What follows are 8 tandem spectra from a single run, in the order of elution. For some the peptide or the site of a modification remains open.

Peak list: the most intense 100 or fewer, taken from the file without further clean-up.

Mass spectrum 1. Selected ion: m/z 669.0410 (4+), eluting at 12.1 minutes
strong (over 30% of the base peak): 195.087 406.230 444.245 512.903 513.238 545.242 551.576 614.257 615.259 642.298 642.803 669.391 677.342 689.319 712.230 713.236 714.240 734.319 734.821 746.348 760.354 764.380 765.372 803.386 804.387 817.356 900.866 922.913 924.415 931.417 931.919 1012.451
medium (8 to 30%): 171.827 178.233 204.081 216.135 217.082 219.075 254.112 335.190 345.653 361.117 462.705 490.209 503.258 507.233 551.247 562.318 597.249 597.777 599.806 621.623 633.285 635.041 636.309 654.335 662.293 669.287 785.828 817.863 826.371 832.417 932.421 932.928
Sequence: HGPSSSHIHNT(+79.97)GADSPSC(+57.02)SN(+0.98)GVASTK
Probability correct: 0.90
Intensity explained: 30%
Labelled peaks: 803.386 (b8), 764.380 (y8), 734.319 (b15-98^2), 677.342 (y7), 804.387 (b8 iso1), 924.415 (y9), 406.230 (y4), 195.087 (b2), 734.821 (b15-98^2 iso1), 633.285 (b13-98^2), 335.190 (y3), 597.777 (b12-98^2), 562.318 (y6), 462.705 (y9^2), 826.371 (b17-98^2), 345.653 (b7^2)

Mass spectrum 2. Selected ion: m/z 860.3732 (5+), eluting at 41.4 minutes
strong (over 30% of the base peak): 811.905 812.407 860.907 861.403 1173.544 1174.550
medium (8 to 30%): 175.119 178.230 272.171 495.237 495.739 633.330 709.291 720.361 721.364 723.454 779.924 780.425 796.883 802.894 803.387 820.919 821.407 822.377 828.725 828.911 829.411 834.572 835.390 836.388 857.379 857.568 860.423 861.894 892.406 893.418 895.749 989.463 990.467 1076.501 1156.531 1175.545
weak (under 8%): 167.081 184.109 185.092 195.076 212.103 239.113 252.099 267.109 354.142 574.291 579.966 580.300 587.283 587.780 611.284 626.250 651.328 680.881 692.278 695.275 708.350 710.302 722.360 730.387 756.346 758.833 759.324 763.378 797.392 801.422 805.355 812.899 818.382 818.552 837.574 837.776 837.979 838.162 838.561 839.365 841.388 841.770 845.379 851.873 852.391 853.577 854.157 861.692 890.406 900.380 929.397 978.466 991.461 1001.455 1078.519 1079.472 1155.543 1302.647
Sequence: NPGS(+79.97)TNHIPFHEDSPC(+57.02)GSQN(+0.98)SSEHSVIKPSPGDSSGNLSR
Probability correct: 0.50
Not ruled out: NPGSTNHIPFHEDS(+79.97)PC(+57.02)GSQNSSEHSVIKPSPGDSSGNLSR picked at isotope +1, probability 0.10; NPGS(+79.97)TN(+0.98)HIPFHEDSPC(+57.02)GSQNSSEHSVIKPSPGDSSGNLSR, probability 0.05; NPGS(+79.97)TNHIPFHEDSPC(+57.02)GSQNSSEHSVIKPSPGDSSGNLSR picked at isotope +1, probability 0.05
Labelled peaks (best match): 1173.544 (y12), 1174.550 (y12 iso1), 989.463 (y10), 720.361 (y7), 892.406 (y9), 990.467 (y10 iso1), 803.387 (b8-98), 1175.545 (y12 iso2), 721.364 (y7 iso1), 1076.501 (y11), 895.749 (y26^3), 495.237 (y10^2), 835.390 (y8), 633.330 (y6), 175.119 (y1), 1156.531 (y12-17), 579.966 (y17^3), 212.103 (b2), 195.076 (b2-17), 1078.519 (y21^2), 1155.543 (y12-18), 651.328 (y13^2), 587.283 (y12^2), 580.300 (y17^3 iso1), 184.109 (a2), 587.780 (y12^2 iso1), 354.142 (int SEH), 252.099 (b3-17)

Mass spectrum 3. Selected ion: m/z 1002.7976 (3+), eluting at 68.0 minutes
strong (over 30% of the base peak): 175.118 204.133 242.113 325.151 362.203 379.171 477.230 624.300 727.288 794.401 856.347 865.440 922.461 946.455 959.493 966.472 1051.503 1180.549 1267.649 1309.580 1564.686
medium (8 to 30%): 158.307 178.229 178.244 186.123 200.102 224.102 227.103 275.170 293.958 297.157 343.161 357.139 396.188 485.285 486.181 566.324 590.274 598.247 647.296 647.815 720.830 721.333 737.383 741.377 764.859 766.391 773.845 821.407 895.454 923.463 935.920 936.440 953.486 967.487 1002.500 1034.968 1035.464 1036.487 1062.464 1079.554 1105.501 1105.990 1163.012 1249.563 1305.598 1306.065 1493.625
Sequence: FRT(+79.97)PSELHNDNFSLSTIAEGSHPNVR picked at isotope +1
Probability correct: 0.45
Not ruled out: FRTPS(+79.97)ELHNDNFSLSTIAEGSHPNVR picked at isotope +1, probability 0.25; FRT(+79.97)PSELHN(+0.98)DNFSLSTIAEGSHPNVR, probability 0.10; FRT(+79.97)PSELHNDN(+0.98)FSLSTIAEGSHPNVR, probability 0.10
Labelled peaks (best match): 922.461 (y17^2), 966.472 (y9), 379.171 (int GSHP), 1267.649 (y12), 175.118 (y1), 1309.580 (b23^2), 485.285 (y4), 1079.554 (y10), 766.391 (y7), 647.296 (b11-98^2), 721.333 (b12-98^2 iso1), 720.830 (b12-98^2), 590.274 (b10-98^2)

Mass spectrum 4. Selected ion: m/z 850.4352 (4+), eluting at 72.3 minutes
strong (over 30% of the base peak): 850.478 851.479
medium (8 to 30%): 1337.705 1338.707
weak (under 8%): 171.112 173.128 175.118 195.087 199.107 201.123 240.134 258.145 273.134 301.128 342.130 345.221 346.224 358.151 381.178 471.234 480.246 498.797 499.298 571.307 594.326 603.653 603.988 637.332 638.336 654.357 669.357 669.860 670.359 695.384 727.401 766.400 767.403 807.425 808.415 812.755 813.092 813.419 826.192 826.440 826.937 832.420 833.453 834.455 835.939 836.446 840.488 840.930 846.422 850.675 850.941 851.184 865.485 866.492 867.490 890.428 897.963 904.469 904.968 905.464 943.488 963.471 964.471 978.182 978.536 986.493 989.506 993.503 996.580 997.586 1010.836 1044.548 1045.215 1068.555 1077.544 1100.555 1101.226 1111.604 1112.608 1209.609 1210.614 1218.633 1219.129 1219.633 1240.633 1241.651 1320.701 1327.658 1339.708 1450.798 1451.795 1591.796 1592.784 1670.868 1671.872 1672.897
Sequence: VASLSPARTPPAS(+79.97)LYHGYLPEN(+0.98)GVLRPEPTK
Probability correct: 0.90
Intensity explained: 31%
Labelled peaks: 1337.705 (y12), 1338.707 (y12 iso1), 865.485 (b9-18), 669.357 (y12^2), 996.580 (y9), 1339.708 (y12 iso2), 171.112 (b2), 173.128 (int SL-28), 669.860 (y12^2 iso1), 997.586 (y9 iso1), 866.492 (b9-18 iso1), 258.145 (b3), 358.151 (int YHG), 904.469 (y16^2), 273.134 (int YH-28), 1111.604 (y10), 240.134 (b3-18), 1671.872 (y15 iso1), 904.968 (y16^2 iso1), 670.359 (y12^2 iso2), 498.797 (y9^2), 1450.798 (y13), 840.488 (y7), 1209.609 (y22-98^2), 499.298 (y9^2 iso1), 471.234 (int LYHG), 1112.608 (y10 iso1), 301.128 (int YH), 195.087 (int HG), 1670.868 (y15), 867.490 (b9-18 iso2), 571.307 (y5), 1100.555 (y30^3), 943.488 (b26^3), 905.464 (y16^2 iso2), 807.425 (y14^2), 727.401 (y6), 201.123 (int SL), 1240.633 (y11), 1320.701 (y12-17), 835.939 (y15^2), 1451.795 (y13 iso1), 1591.796 (b15), 199.107 (int TP), 342.130 (int PEN(+0.98)), 1327.658 (b25-18^2)

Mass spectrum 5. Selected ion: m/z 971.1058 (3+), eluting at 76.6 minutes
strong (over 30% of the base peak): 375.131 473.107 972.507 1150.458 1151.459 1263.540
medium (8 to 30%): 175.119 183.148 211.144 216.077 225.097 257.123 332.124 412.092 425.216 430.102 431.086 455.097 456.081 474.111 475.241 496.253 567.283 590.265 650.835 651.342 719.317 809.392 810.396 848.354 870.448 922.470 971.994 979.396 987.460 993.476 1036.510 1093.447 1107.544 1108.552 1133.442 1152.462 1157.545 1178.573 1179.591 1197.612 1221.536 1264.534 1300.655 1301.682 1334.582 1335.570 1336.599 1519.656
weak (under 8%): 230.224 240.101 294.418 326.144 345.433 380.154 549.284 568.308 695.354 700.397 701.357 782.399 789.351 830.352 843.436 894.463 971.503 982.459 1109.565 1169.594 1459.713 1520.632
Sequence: SHTVAAQGGINAALGNMEEDNWRWHF
Probability correct: 0.90
Intensity explained: 16%
Labelled peaks: 1107.544 (b12), 225.097 (b2), 809.392 (b9), 1178.573 (b13), 922.470 (b10), 496.253 (b5), 1036.510 (b11), 567.283 (b6), 1108.552 (b12 iso1), 810.396 (b9 iso1), 425.216 (b4), 695.354 (b7), 549.284 (b6-18), 326.144 (b3)

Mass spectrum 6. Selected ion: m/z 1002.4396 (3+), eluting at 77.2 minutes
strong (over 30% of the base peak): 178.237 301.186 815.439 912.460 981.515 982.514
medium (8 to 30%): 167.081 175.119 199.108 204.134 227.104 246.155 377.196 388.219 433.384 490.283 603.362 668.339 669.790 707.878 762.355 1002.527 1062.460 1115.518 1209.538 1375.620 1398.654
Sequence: DMPHPLAGSSSEEAVGGDSTPS(+79.97)PDLLMAR picked at isotope +1
Probability correct: 0.90
Intensity explained: 57%
Labelled peaks: 981.515 (y9-98), 815.439 (y7), 982.514 (y9-98 iso1), 175.119 (y1), 1209.538 (b12), 1398.654 (y14-98), 603.362 (y5), 1062.460 (b11-18), 377.196 (y3), 762.355 (b7), 669.790 (b13^2), 199.108 (int TP), 246.155 (y2), 490.283 (y4)

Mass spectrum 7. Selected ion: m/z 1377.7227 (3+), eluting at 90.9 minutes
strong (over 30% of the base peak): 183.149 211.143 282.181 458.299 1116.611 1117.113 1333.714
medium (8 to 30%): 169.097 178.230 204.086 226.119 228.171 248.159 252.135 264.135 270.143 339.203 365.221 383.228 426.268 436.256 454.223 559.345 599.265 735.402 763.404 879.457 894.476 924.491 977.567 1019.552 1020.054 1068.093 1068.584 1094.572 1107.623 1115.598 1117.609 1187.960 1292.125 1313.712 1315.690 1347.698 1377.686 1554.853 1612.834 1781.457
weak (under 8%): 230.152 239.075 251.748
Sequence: TAPLAPLQNGPSLASKPSS(+79.97)PPPPQQFVVQHSLFATPITK picked at isotope +2
Probability correct: 0.40
Not ruled out: TAPLAPLQNGPS(+79.97)LASKPSSPPPPQQFVVQHSLFATPITK picked at isotope +2, probability 0.20; TAPLAPLQNGPSLAS(+79.97)KPSSPPPPQQFVVQHSLFATPITK picked at isotope +2, probability 0.10; TAPLAPLQNGPSLASKPS(+79.97)SPPPPQQFVVQHSLFATPITK picked at isotope +2, probability 0.05
The doubt is over which residue is modified.
Labelled peaks (best match): 282.181 (int APL), 1116.611 (y20^2), 1117.113 (y20^2 iso1), 458.299 (y4), 436.256 (b5-18), 1117.609 (y20^2 iso2), 1020.054 (y18^2 iso1), 383.228 (b4), 559.345 (y5), 252.135 (b3-18), 1019.552 (y18^2), 1107.623 (y20-18^2), 1347.698 (y24-17^2), 248.159 (y2), 1313.712 (b14-18), 270.143 (b3), 1068.093 (y19^2), 365.221 (b4-18), 1094.572 (b23-98^2), 339.203 (int PLQ), 977.567 (y9), 230.152 (y2-18)

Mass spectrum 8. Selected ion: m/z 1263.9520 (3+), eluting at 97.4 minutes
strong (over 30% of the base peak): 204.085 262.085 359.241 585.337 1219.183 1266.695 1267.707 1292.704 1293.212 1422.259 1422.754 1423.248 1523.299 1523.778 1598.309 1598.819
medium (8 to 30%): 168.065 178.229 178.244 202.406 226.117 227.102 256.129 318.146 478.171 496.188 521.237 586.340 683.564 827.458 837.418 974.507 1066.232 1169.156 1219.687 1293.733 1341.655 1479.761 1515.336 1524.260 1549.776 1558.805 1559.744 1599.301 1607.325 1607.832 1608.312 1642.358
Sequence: TC(+57.02)FSPAS(+79.97)DGSDFTFLRPLSVQ(+0.98)QPSALALEPEALR picked at isotope +1
Probability correct: 0.45
Not ruled out: TC(+57.02)FSPAS(+79.97)DGSDFTFLRPLSVQQ(+0.98)PSALALEPEALR picked at isotope +1, probability 0.40
Labelled peaks (best match): 1266.695 (y12), 1267.707 (y12 iso1), 1422.259 (y26^2), 262.085 (b2), 1598.819 (y30-98^2 iso1), 1292.704 (y23^2), 1598.309 (y30-98^2), 1422.754 (y26^2 iso1), 1219.183 (y22^2), 1293.212 (y23^2 iso1), 585.337 (y5), 1523.778 (y14), 1423.248 (y26^2 iso2), 359.241 (y3), 1549.776 (y29-98^2), 496.188 (b4), 1479.761 (y27^2), 586.340 (y5 iso1), 1219.687 (y22^2 iso1), 227.102 (int EP), 827.458 (y7), 226.117 (int QP), 256.129 (int SPA), 478.171 (b4-18)

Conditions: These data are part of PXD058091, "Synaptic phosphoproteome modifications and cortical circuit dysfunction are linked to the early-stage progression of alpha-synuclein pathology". The sample is from Mus musculus. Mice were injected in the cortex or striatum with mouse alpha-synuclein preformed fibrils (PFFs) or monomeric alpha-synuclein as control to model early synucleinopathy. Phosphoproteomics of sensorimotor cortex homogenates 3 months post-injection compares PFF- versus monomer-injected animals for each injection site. Sample conditions: strain: C57; material: sensorimotor cortex homogenate; treatment: alpha-synuclein preformed fibrils; time: 3 months post-injection; extract: phosphopeptide enrichment (PolyMAC). The protein sample was treated with trypsin for digestion. Setup: Orbitrap Fusion Lumos, HCD.